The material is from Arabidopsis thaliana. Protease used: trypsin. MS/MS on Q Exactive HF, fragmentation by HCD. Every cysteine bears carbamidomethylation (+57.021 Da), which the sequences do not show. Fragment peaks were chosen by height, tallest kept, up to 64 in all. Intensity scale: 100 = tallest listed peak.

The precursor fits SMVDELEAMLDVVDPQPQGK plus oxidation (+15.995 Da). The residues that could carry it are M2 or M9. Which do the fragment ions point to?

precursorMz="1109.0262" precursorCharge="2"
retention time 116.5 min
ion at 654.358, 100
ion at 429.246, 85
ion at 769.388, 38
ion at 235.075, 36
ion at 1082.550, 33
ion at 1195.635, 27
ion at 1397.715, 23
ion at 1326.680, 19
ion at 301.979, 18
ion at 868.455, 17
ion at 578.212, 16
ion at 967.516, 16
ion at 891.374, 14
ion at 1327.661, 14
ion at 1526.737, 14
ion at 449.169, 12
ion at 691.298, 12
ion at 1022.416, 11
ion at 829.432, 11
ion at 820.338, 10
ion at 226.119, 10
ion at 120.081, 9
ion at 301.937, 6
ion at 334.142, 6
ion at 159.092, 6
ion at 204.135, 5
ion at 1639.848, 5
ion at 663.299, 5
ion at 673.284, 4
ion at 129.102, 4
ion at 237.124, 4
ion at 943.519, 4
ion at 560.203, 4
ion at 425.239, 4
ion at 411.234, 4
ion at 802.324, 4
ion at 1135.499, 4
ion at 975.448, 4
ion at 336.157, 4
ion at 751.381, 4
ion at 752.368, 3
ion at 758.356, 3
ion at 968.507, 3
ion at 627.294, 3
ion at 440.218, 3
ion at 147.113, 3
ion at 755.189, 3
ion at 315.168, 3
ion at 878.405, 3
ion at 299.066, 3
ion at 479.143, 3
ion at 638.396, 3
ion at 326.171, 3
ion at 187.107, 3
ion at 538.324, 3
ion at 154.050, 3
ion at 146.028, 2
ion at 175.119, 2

Ion evidence (b2+ at 235.075, y12+ at 1326.680 and y13+ at 1397.715) fits M2, not M9. Position of the modification: M2. Written out: SM(ox)VDELEAMLDVVDPQPQGK.

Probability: 0.99
Matched peaks: y1+ 147.113, y2+ 204.135, y4+ 429.246, y6+ 654.358, y7+ 769.388, y8+ 868.455, y9+ 967.516, y10+ 1082.550, y11+ 1195.635, y12+ 1326.680, y13+ 1397.715, y14+ 1526.737, y15+ 1639.848, b2+ 235.075, b3+ 334.142, b4+ 449.169, b5+ 578.212, b6+ 691.298, b7+ 820.338, b8+ 891.374, b9+ 1022.416, b10+ 1135.499, y1-H2O+ 129.102, y2-NH3+ 187.107, y3-NH3+ 315.168, y4-H2O+ 411.234, y7-H2O+ 751.381, y7-NH3+ 752.368, b5-H2O+ 560.203, b6-H2O+ 673.284, b7-H2O+ 802.324, a6+ 663.299, PQ internal 226.119